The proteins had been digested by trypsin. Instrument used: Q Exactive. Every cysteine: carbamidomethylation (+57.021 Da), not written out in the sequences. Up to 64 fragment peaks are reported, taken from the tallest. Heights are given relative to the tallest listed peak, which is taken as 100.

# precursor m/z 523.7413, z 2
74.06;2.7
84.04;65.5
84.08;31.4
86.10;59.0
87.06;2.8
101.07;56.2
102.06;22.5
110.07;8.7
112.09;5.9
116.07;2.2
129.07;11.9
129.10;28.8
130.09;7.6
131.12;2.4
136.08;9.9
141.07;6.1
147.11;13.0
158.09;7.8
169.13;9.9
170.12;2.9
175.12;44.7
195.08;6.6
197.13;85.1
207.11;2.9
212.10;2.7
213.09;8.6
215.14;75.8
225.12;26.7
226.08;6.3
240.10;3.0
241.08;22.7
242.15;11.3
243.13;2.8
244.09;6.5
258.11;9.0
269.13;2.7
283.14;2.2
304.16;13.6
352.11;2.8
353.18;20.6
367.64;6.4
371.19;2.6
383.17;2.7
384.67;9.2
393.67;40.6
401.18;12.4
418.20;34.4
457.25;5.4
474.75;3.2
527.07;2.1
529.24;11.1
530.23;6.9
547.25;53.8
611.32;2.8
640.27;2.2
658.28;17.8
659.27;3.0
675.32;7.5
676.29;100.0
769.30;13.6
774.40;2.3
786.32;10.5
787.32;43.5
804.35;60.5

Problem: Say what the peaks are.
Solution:
- y1, 175.12
- y2, 304.16
- y3, 418.20
- y4, 547.25
- y5, 676.29
- y6, 804.35
- b2, 243.13
- b3, 371.19
- y1-NH3, 158.09
- y3-NH3, 401.18
- y4-H2O, 529.24
- y5-H2O, 658.28
- y6-NH3, 787.32
- y6-H2O++, 393.67
- b2-H2O, 225.12
- b3-H2O, 353.18
- a1, 102.06
- a2, 215.14
- EN-H2O internal, 226.08
- QE-H2O internal, 240.10
- LQ internal, 242.15
- EN internal, 244.09
- QE internal, 258.11
- Imm-E-H2O, 84.04
- Imm-L/I, 86.10
- Imm-N, 87.06
- Imm-Q, 101.07
- Imm-R-NH3, 112.09

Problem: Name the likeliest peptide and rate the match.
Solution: ELQEENER, 99%

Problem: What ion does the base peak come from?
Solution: The peak at m/z 676.29 is the ion y5, which here means the last 5 residues (EENER), charge 1+.

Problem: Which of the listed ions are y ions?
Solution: y1, y2, y3, y4, y5 and y6.

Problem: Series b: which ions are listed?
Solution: b2 and b3.

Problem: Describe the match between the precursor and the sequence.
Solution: The calculated m/z equals 523.7411; accordingly, the error equals +0.4 ppm.